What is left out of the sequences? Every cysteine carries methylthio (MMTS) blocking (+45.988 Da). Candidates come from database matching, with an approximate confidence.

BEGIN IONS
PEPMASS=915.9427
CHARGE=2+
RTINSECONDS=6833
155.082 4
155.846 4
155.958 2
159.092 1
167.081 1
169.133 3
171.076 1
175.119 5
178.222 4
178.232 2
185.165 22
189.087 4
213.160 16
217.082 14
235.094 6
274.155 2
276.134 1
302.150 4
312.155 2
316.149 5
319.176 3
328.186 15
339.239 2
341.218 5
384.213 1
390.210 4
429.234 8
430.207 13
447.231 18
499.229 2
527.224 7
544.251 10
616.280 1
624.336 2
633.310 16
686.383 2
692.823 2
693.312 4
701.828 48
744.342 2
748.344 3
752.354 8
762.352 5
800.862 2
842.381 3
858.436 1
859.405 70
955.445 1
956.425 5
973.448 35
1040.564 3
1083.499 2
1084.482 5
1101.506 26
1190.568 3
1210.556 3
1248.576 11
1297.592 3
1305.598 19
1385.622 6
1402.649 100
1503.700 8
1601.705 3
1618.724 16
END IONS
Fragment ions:
- y1 +R, 175.119
- y4 +GSA, 390.210
- y5 +G, 447.231
- y6 +W, 633.310
- y7 +E, 762.352
- y8 +P, 859.405
- y8(2+), 430.207
- y9 +N, 973.448
- y10 +Q, 1101.506
- y11 +F, 1248.576
- y12 +G, 1305.598
- y13 +P, 1402.649
- y13(2+), 701.828
- y14 +T, 1503.700
- y14(2+), 752.354
- y15 +D, 1618.724
- b2 +IV, 213.160
- b3 +D, 328.186
- b4 +T, 429.234
- b8, 858.436
- y6-NH3, 616.280
- y7-H2O, 744.342
- y8-NH3, 842.381
- y9-NH3, 956.425
- y10-H2O, 1083.499
- y10-NH3, 1084.482
- y13-NH3, 1385.622
- y13-H2O(2+), 692.823
- y13-NH3(2+), 693.312
- y15-NH3, 1601.705
- y15-H2O(2+), 800.862
- b9-NH3, 955.445
- a2, 185.165
- int(PG), 155.082
- int(DT-CO), 189.087
- int(DT), 217.082
- int(FQ), 276.134
- int(PGF), 302.150
- int(VDT), 316.149
- int(NPEW), 527.224
- int(PGFQN), 544.251
- immonium W, 159.092
Ranked matches:
- IVDTPGFQNPEWGGSAR (0.99)
Monoisotopic mass: 1829.8697 Da
Share of listed intensity explained: 91%
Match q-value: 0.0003
Measured neutral mass: 1829.871 Da

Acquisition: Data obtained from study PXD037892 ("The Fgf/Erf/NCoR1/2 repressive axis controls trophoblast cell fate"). Sample: Mus musculus. Conditions of this sample: strain: TSGFP trophoblast stem cell line; material: trophoblast stem cells; genotype: Tbl1x-3xFlag overexpression; treatment: PD0325901; dose: 3 µM; extract: anti-FLAG co-immunoprecipitation of nuclear extract, on-bead digest; method: Orbitrap Fusion Lumos. The protein sample was treated with trypsin for digestion. Fragmentation | HCD.